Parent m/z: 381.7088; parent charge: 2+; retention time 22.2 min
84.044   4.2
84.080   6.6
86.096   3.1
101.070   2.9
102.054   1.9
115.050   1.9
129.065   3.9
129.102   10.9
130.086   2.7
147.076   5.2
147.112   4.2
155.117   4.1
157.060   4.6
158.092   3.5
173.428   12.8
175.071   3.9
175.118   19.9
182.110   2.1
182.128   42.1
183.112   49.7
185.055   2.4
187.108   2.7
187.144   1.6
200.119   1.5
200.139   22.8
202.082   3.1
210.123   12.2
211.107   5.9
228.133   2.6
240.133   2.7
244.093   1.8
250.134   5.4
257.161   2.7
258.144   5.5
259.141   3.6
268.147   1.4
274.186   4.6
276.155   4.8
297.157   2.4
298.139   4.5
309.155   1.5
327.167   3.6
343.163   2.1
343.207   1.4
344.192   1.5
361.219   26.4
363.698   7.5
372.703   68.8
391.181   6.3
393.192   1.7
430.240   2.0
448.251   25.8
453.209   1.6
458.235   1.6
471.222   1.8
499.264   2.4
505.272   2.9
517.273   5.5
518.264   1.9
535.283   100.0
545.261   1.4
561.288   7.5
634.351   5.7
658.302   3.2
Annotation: 175.118 [y1 +R], 274.186 [y2 +V], 361.219 [y3 +S], 448.251 [y4 +S], 535.283 [y5 +S], 268.147 [y5++], 634.351 [y6 +V], 228.133 [b2 +QV], 158.092 [y1-NH3], 257.161 [y2-NH3], 343.207 [y3-H2O], 344.192 [y3-NH3], 430.240 [y4-H2O], 517.273 [y5-H2O], 259.141 [y5-H2O++], 210.123 [b2-H2O], 211.107 [b2-NH3], 297.157 [b3-H2O], 298.139 [b3-NH3], 471.222 [b5-H2O], 101.070 [a1], 200.139 [a2], 372.703 [p-H2O++], 147.076 [int. SS-CO], 157.060 [int. SS-H2O], 175.071 [int. SS], 187.108 [int. VS], 84.044 [immonium Q-NH3]
Assignment: QVSSSVR
Certainty: confident
Other contenders: -
Mods: none | Error: -0.2 ppm | Backbone bonds with an ion: 6 of 6 | Order not shown by the fragments: none

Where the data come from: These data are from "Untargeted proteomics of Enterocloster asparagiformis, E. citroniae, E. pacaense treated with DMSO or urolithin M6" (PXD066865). Sample conditions: material: cell lysate; treatment: vehicle (DMSO); time: 4 h. Digestion protease: trypsin. Data were collected on Orbitrap Fusion.